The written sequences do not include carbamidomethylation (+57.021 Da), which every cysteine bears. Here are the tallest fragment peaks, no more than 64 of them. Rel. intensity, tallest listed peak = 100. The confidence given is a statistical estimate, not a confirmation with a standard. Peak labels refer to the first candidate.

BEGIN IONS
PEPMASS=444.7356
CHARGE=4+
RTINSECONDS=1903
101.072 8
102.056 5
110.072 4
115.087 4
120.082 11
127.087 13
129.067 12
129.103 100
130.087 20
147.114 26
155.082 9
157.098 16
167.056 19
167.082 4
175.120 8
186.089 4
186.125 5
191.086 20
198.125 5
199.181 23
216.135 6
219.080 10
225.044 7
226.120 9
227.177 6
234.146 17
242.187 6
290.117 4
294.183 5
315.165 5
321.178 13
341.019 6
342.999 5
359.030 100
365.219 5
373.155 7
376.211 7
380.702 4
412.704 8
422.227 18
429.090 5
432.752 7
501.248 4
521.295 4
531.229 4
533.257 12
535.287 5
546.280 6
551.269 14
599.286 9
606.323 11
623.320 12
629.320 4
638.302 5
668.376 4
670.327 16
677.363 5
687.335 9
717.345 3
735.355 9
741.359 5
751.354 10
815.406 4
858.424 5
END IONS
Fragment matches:
147.114,y1 +K
234.146,y2 +S
321.178,y3 +S
422.227,y4 +T
551.269,y5 +E
638.302,y6 +S
735.355,y7 +P
227.177,b2 +IL
521.295,b10++
129.103,y1-H2O
130.087,y1-NH3
216.135,y2-H2O
533.257,y5-H2O
717.345,y7-H2O
199.181,a2
226.120,PGA internal
315.165,KGE internal
373.155,PGAM[Oxidation] internal
102.056,imm E
Possible identities:
1. ILKGEKPGAM[Oxidation]PSETSSK (prob. 0.99)
Mods: oxidation on M10
Matched intensity: 41%
Protein match: Oligopeptide ABC transporter, oligopeptide-binding protein (L490_3203, A0ABR4RC59)
Position in protein: 278-294
Species: Bordetella bronchiseptica

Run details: The sample comes from Bordetella bronchiseptica. Experimental condition: material: cells; medium: Stainer-Scholte medium. The proteins were cleaved with trypsin. Measured on Q Exactive.